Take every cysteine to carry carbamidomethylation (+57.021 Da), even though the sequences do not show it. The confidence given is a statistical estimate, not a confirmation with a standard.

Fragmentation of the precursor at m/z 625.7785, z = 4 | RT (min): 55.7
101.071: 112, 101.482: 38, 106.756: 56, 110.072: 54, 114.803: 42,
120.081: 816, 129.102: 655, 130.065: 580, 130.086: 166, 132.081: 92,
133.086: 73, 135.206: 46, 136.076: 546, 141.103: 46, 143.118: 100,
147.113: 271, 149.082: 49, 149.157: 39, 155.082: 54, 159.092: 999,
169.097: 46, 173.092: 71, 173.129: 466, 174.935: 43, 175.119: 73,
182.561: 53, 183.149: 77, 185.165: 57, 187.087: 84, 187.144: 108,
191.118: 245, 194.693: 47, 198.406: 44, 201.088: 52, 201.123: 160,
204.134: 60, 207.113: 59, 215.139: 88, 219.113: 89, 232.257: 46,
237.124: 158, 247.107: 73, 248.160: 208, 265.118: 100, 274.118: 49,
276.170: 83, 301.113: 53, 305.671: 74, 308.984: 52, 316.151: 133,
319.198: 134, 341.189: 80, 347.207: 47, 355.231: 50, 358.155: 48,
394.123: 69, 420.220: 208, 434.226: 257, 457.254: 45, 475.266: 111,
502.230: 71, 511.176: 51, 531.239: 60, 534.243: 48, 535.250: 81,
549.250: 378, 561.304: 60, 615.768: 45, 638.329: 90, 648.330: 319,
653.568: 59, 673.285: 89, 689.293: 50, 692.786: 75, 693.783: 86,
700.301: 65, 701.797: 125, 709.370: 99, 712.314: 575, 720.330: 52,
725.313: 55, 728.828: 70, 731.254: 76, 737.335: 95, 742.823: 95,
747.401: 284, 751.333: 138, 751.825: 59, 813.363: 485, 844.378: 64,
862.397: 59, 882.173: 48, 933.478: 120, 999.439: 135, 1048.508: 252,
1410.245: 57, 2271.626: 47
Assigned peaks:
147.113 y1 +K
248.160 y2 +T
319.198 y3 +A
434.226 y4 +D
549.250 y5 +D
712.314 y6 +Y
813.363 y7 +T
999.439 y8 +W
219.113 b2 +AF
347.207 b3 +K
475.266 b4 +Q
638.329 b5 +Y
709.370 b6 +A
673.285 b12++
701.797 b13++ +G
751.333 b14++ +V
844.378 b15++ +W
129.102 y1-H2O
130.086 y1-NH3
531.239 y5-H2O
457.254 b4-H2O
742.823 b14-NH3++
191.118 a2
155.082 internal-AT-H2O
173.092 internal-AT
237.124 internal-TY-CO
247.107 internal-TY-H2O
265.118 internal-TY
276.170 internal-FK
394.123 internal-YDD
101.071 imm(Q)
120.081 imm(F)
136.076 imm(Y)
159.092 imm(W)
Candidates, best first:
#1 AFKQYANDNGVDGVWTYDDATK with a sodium ion in place of a proton (+21.982 Da) (unlocalised) (prob. 0.90)
From protein: Immunoglobulin G-binding protein G (spg, P06654); Taxon: Streptococcus sp.; Neutral mass: 2499.085 Da

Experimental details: The biological material was derived from Homo sapiens. Recorded for this sample: strain: BT-549; material: cells (chromatin lysate); health: triple-negative breast cancer; medium: RPMI 1640 with 10% FBS; treatment: IgG control pull-down; extract: RIME immunoprecipitation, on-bead tryptic digest. Proteolysis: trypsin. Acquisition details: instrument Q Exactive HF, fragmentation HCD.